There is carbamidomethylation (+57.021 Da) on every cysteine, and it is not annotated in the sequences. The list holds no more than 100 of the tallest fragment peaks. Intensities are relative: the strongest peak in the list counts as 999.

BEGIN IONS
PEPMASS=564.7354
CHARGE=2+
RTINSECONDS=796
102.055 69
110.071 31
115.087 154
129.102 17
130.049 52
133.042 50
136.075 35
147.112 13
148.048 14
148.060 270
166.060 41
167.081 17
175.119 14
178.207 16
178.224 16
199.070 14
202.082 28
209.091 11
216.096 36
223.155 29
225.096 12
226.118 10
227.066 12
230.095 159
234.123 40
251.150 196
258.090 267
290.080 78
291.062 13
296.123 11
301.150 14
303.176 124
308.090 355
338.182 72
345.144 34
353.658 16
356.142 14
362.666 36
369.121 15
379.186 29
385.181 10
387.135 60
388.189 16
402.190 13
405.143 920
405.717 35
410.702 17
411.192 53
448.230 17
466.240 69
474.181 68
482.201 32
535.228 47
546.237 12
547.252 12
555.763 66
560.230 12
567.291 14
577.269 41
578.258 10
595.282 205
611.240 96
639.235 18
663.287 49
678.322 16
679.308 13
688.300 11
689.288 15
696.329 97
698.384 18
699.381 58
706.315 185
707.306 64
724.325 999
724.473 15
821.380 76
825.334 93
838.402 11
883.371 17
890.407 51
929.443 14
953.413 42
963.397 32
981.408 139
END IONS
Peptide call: IHSQEEPCE
How sure: high
Precursor mass error: +0.8 ppm | Explained intensity: 78% | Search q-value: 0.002 | Neutral mass: 1127.456 Da | Termini: one end was not made by the enzyme | Order not fixed by the main ion series: I1-H2
Ions assigned:
102.055 → E immonium
110.071 → H immonium
130.049 → y1-H2O
133.042 → C(cam) immonium
148.060 → y1
216.096 → int(SQ)
223.155 → a2
225.096 → int(HS)
230.095 → int(PC-CO)
251.150 → b2
258.090 → int(PC)
290.080 → y2-H2O
308.090 → y2
338.182 → b3
345.144 → int(SQE)
353.658 → b6-H2O++
356.142 → int(EEP)
362.666 → b6++
387.135 → y3-H2O
402.190 → b7-H2O++
405.143 → y3
411.192 → b7++
448.230 → b4-H2O
466.240 → b4
474.181 → int(SQEE)
482.201 → b8-H2O++
567.291 → a5
577.269 → b5-H2O
578.258 → b5-NH3
595.282 → b5
696.329 → a6
706.315 → b6-H2O
707.306 → b6-H2O iso1
724.325 → b6
821.380 → b7
953.413 → a8
963.397 → b8-H2O
981.408 → b8

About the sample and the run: The sample: run type: standard; material: synthetic tryptic peptide pool. The instrument was Orbitrap Fusion ETD, and the fragmentation method was HCD. No biological sample was used; the peptides were synthesised.